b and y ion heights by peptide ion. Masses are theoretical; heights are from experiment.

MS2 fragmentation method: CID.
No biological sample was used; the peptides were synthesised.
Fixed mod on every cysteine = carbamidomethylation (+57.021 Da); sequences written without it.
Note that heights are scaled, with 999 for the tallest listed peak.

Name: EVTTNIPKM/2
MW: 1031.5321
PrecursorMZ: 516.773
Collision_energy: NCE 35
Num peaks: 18
150.06 19 y1
229.12 33 b2
278.15 60 y2
330.17 8 b3
352.19 7 y6^2
375.21 999 y3
402.72 132 y7^2
431.21 6 b4
452.25 10 y8^2
488.29 151 y4
545.26 9 b5
602.33 59 y5
658.34 132 b6
703.38 51 y6
755.39 18 b7
804.43 166 y7
883.49 52 b8
903.50 2 y8

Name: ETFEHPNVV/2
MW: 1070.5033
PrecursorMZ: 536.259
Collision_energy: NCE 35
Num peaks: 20
217.15 76 y2
231.10 59 b2
283.16 8 y5^2
331.20 11 y3
371.16 3 b6^2
378.17 9 b3
421.21 127 y7^2
428.19 243 b7^2
428.25 243 y4
471.74 19 y8^2
477.72 999 b8^2
507.21 40 b4
565.31 222 y5
644.27 120 b5
694.35 89 y6
741.32 5 b6
841.42 255 y7
855.36 53 b7
942.47 13 y8
954.43 162 b8

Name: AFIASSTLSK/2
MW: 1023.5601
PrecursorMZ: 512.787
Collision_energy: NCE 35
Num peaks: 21
147.11 8 y1
219.11 498 b2
234.14 77 y2
268.16 3 y5^2
311.67 3 y6^2
332.20 532 b3
347.19 46 y7^2
347.23 46 y3
403.23 740 b4
403.73 740 y8^2
448.28 106 y4
477.27 68 y9^2
490.27 238 b5
535.31 302 y5
577.30 47 b6
622.34 901 y6
678.35 10 b7
693.38 999 y7
791.43 74 b8
806.46 995 y8
878.46 56 b9

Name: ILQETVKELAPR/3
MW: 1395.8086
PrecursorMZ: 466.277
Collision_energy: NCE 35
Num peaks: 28
172.11 1 y3^2
175.12 5 y1
227.18 140 b2
272.17 34 y2
343.21 73 y3
355.23 19 b3
357.22 32 y6^2
406.75 31 b7^2
406.75 31 y7^2
456.29 55 y4
457.28 78 y8^2
471.27 6 b8^2
484.28 7 b4
521.80 128 y9^2
527.81 17 b9^2
563.33 12 b10^2
585.83 999 y10^2
611.86 1 b11^2
642.37 435 y11^2
684.39 16 b6
713.43 5 y6
812.49 5 b7
812.50 5 y7
913.55 2 y8
941.53 19 b8
1042.59 1 y9
1054.61 1 b9
1125.65 1 b10

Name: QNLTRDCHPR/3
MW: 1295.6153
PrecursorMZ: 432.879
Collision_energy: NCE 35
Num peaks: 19
175.12 206 y1
205.12 39 y3^2
243.11 240 b2
272.17 248 y2
285.13 999 y4^2
307.17 143 b5^2
342.65 108 y5^2
356.19 350 b3
420.70 377 y6^2
444.70 68 b7^2
527.76 999 y8^2
561.76 169 b9^2
569.26 111 y4
584.79 259 y9^2
613.34 43 b5
684.29 23 y5
728.37 75 b6
840.39 23 y6
888.40 18 b7

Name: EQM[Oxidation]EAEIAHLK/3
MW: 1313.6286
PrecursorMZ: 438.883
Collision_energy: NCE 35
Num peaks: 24
147.11 12 y1
199.13 15 y3^2
234.65 32 y4^2
258.11 7 b2
260.20 26 y2
291.19 152 y5^2
355.71 88 y6^2
391.23 271 y7^2
397.26 37 y3
405.14 2 b3
455.75 325 y8^2
468.29 103 y4
529.27 999 y9^2
534.19 17 b4
581.38 77 y5
584.77 36 b10^2
593.30 8 y10^2
605.22 15 b5
710.42 20 y6
734.27 28 b6
781.46 7 y7
847.35 3 b7
910.50 1 y8
918.39 1 b8

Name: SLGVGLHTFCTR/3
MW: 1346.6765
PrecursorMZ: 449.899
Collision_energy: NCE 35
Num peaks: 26
175.12 1 y1
201.12 65 b2
258.14 8 b3
276.17 1 y2
292.14 1 y4^2
332.69 1 b7^2
342.66 2 y5^2
357.21 13 b4
383.22 2 b8^2
411.19 5 y6^2
414.23 3 b5
436.20 6 y3
467.73 9 y7^2
496.24 65 y8^2
527.32 2 b6
536.77 2 b10^2
545.78 26 y9^2
574.29 999 y10^2
583.27 2 y4
630.83 4 y11^2
664.38 1 b7
684.31 3 y5
765.43 1 b8
821.37 1 y6
912.49 1 b9
991.48 1 y8

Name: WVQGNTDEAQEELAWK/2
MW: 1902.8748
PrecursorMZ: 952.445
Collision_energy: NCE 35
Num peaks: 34
286.15 32 b2
333.19 146 y2
404.23 190 y3
414.21 113 b3
471.24 21 b4
517.31 167 y4
552.27 15 y9^2
585.28 57 b5
646.36 145 y5
660.31 4 y11^2
686.33 48 b6
717.33 11 y12^2
745.84 6 y13^2
775.40 251 y6
801.35 787 b7
809.87 999 y14^2
859.41 78 y15^2
903.46 226 y7
930.40 63 b8
974.49 345 y8
1001.43 37 b9
1103.54 277 y9
1129.49 57 b10
1218.56 322 y10
1258.53 47 b11
1319.61 240 y11
1387.58 65 b12
1433.65 140 y12
1490.68 479 y13
1500.66 86 b13
1571.70 112 b14
1618.73 93 y14
1717.80 5 y15
1757.78 43 b15

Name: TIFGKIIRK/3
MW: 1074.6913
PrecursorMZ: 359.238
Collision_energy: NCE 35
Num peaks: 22
147.11 2 y1
152.11 1 y2^2
208.65 1 y3^2
215.14 83 b2
265.19 7 y4^2
274.17 1 b5^2
303.21 2 y2
329.24 5 y5^2
330.71 2 b6^2
357.75 1 y6^2
362.21 1 b3
387.25 1 b7^2
416.30 7 y3
419.23 1 b4
431.29 999 y7^2
465.30 5 b8^2
487.83 28 y8^2
529.38 10 y4
547.32 2 b5
657.48 1 y5
660.41 1 b6
714.50 1 y6

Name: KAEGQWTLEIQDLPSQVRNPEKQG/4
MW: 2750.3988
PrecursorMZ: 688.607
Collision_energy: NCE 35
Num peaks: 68
200.14 2 b2
204.10 3 y2
231.12 2 y4^2
279.65 7 y5^2
329.18 19 b3
332.19 5 y3
350.67 5 b6^2
386.20 21 b4
401.20 29 b7^2
413.89 40 y11^3
451.58 14 y12^3
457.74 23 b8^2
461.24 10 y4
464.25 23 y8^2
489.92 17 y13^3
514.26 87 b5
522.26 148 b9^2
528.28 20 y9^2
532.61 138 y14^3
558.29 48 y5
570.30 436 y15^3
571.80 67 y10^2
578.80 169 b10^2
613.32 231 y16^3
620.33 837 y11^2
642.83 185 b11^2
672.33 66 y6
676.87 272 y12^2
700.34 148 b6
700.35 148 b12^2
734.38 898 y13^2
746.72 28 y19^3
756.89 237 b13^2
764.40 7 b20^3
798.41 999 y14^2
801.39 75 b7
805.41 17 b14^2
807.41 18 b21^3
808.42 25 y21^3
828.43 17 y7
851.43 20 y22^3
854.95 402 y15^2
892.80 16 b23^3
912.96 62 b16^2
914.47 101 b8
919.47 306 y16^2
927.50 9 y8
962.49 14 b17^2
976.02 122 y17^2
1026.54 31 y18^2
1040.54 4 b18^2
1043.52 198 b9
1055.56 4 y9
1097.57 6 b19^2
1119.58 6 y19^2
1142.59 4 y10
1156.60 54 b10
1183.61 1 y20^2
1210.61 3 b21^2
1212.12 1 y21^2
1239.64 1 y11
1274.66 1 b22^2
1276.64 1 y22^2
1284.66 1 b11
1338.69 1 b23^2
1352.73 1 y12
1399.69 3 b12
1512.77 3 b13

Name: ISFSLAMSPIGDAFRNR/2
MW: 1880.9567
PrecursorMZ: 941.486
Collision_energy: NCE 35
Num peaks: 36
289.16 15 y2
348.19 29 b3
435.22 31 b4
445.26 27 y3
523.28 59 y9^2
548.31 25 b5
566.80 26 y10^2
592.33 38 y4
619.34 104 b6
632.32 61 y11^2
663.37 999 y5
667.84 80 y12^2
724.38 96 y13^2
750.39 40 b7
767.89 49 y14^2
778.40 49 y6
797.41 46 b15^2
835.42 45 y7
837.42 49 b8
841.43 171 y15^2
854.43 9 b16^2
884.94 58 y16^2
934.47 9 b9
948.50 14 y8
1045.55 120 y9
1047.55 32 b10
1104.58 15 b11
1132.59 83 y10
1219.60 138 b12
1263.63 47 y11
1334.66 36 y12
1437.71 19 b14
1447.75 7 y13
1534.78 7 y14
1593.81 48 b15
1707.85 69 b16

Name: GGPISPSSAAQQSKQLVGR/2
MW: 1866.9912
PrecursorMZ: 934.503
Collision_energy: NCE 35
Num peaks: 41
325.19 17 b4
331.21 54 y3
412.22 53 b5
444.29 89 y4
509.27 24 b6
522.30 8 y9^2
557.82 14 y10^2
572.35 192 y5
593.34 11 y11^2
596.30 27 b7
636.85 52 y12^2
680.37 31 y13^2
683.34 31 b8
700.45 125 y6
728.90 990 y14^2
754.37 77 b9
769.40 36 b16^2
772.41 733 y15^2
787.48 211 y7
825.41 66 b10
847.45 23 b18^2
877.48 501 y17^2
905.99 77 y18^2
915.54 329 y8
953.47 35 b11
1043.60 226 y9
1081.53 57 b12
1114.63 363 y10
1168.56 42 b13
1185.67 196 y11
1272.70 155 y12
1296.65 72 b14
1359.73 83 y13
1424.71 75 b15
1456.79 999 y14
1537.80 88 b16
1543.82 335 y15
1636.87 222 b17
1656.90 16 y16
1693.89 34 b18
1753.96 1 y17

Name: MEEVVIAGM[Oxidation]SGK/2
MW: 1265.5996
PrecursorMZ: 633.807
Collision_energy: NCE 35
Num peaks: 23
204.13 36 y2
261.09 180 b2
291.17 75 y3
340.18 30 y7^2
390.13 217 b3
438.20 125 y4
439.24 34 y9^2
489.20 317 b4
495.22 999 y5
566.26 735 y6
568.29 64 y11^2
588.27 458 b5
679.34 859 y7
701.35 441 b6
772.39 610 b7
778.41 647 y8
829.41 111 b8
877.48 275 y9
976.45 108 b9
1006.52 319 y10
1063.48 67 b10
1120.50 65 b11
1135.57 22 y11